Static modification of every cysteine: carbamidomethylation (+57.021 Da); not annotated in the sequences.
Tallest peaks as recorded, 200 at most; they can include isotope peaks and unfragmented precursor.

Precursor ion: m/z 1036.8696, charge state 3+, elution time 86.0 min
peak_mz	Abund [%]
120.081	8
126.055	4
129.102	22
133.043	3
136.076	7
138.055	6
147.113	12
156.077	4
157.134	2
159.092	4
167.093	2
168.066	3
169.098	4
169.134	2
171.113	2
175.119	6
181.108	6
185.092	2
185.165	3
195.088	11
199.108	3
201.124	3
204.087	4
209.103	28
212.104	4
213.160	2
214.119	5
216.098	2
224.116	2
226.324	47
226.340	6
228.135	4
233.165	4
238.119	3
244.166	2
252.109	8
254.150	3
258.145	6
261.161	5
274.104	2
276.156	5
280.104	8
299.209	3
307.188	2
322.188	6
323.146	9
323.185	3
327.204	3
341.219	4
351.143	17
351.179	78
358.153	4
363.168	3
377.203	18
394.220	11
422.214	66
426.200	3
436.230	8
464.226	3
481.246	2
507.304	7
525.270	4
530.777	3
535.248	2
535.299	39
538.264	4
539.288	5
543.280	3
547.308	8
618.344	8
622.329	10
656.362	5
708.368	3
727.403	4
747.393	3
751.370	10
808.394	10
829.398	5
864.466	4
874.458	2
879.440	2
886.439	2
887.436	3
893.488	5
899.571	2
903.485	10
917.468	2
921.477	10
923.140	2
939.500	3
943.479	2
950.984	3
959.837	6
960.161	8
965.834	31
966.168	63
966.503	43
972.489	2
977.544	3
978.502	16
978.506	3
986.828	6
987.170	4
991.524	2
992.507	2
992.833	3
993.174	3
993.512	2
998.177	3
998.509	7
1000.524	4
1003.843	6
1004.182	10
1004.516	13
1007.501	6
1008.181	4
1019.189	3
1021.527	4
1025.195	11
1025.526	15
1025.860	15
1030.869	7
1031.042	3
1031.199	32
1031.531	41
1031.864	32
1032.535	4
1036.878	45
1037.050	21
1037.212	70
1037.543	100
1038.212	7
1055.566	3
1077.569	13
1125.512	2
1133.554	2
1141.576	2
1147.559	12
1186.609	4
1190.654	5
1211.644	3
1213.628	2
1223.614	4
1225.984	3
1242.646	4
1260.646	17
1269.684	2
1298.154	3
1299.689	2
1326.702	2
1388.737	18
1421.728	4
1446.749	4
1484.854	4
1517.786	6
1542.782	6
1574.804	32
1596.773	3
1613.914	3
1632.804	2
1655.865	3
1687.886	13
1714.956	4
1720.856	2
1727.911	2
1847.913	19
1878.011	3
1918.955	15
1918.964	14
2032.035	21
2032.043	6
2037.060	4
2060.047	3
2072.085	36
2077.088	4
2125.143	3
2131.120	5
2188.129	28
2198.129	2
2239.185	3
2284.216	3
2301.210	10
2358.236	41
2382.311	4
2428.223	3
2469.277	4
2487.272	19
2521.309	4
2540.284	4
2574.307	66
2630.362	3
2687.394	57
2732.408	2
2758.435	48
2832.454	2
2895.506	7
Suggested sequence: VNHALSEGLGVIACIGEKLDEREAGITEK
Estimated probability: 0.99
Modified residues: only the fixed ones; Mass error: -1.7 ppm; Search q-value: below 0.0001; Measured neutral mass: 3107.587 Da; Residues whose order the peaks leave open: G25-I26
Ion assignments: 129.10 [y1-H2O], 133.04 [imm C(cam)], 147.11 [y1], 171.11 [internal GL], 181.11 [internal HA-CO], 185.17 [internal VI-CO], 201.12 [internal LS], 209.10 [internal HA], 213.16 [internal VI], 214.12 [b2], 224.12 [internal NH-CO], 228.14 [internal GLG], 252.11 [internal NH], 258.15 [y2-H2O], 274.10 [internal SEG], 276.16 [y2], 322.19 [internal HAL], 323.15 [internal NHA], 323.19 [a3], 327.20 [internal GLGV], 341.22 [internal GVIA], 351.18 [b3], 377.20 [y3], 394.22 [a4], 422.21 [b4], 436.23 [internal NHAL], 481.25 [b10-NH3 2+], 507.30 [a5], 530.78 [b11-NH3 2+], 535.30 [b5], 539.29 [b11 2+], 547.31 [y5], 618.34 [y6], 622.33 [b6], 747.39 [y7], 751.37 [b7], 808.39 [b8], 893.49 [a9], 903.49 [y8], 921.48 [b9], 950.98 [y17-H2O 2+], 965.83 [y27 3+], 966.17 [y27 3+ isotope], 966.50 [y27 3+ 2nd isotope], 978.50 [b10], 1003.84 [y28 3+], 1004.18 [y28 3+ isotope], 1004.52 [y28 3+ 2nd isotope], 1030.87 [precursor-H2O 3+], 1031.20 [precursor-NH3 3+], 1031.53 [precursor-NH3 3+ isotope], 1031.86 [precursor-NH3 3+ 2nd isotope], 1036.88 [precursor 3+], 1037.21 [precursor 3+ isotope], 1037.54 [precursor 3+ 2nd isotope], 1077.57 [b11], 1147.56 [y10], 1190.65 [b12], 1242.65 [y11-H2O], 1260.65 [y11], 1388.74 [y12], 1421.73 [b14], 1517.79 [y13], 1574.80 [y14], 1687.89 [y15], 1720.86 [b17], 1847.91 [y16], 1918.96 [y17], 2032.04 [y18], 2060.05 [b20-NH3], 2077.09 [b20], 2131.12 [y19], 2188.13 [y20], 2301.21 [y21], 2358.24 [y22], 2469.28 [y23-H2O], 2487.27 [y23], 2574.31 [y24], 2687.39 [y25], 2732.41 [b26], 2758.44 [y26], 2895.51 [y27]

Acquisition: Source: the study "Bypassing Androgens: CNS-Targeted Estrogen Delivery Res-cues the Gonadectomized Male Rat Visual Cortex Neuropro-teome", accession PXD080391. Sample origin: Rattus norvegicus. Conditions of this sample: strain: Brown Norway; material: visual cortex; treatment: orchiectomy. Digested with trypsin. Acquired on Orbitrap Exploris 480.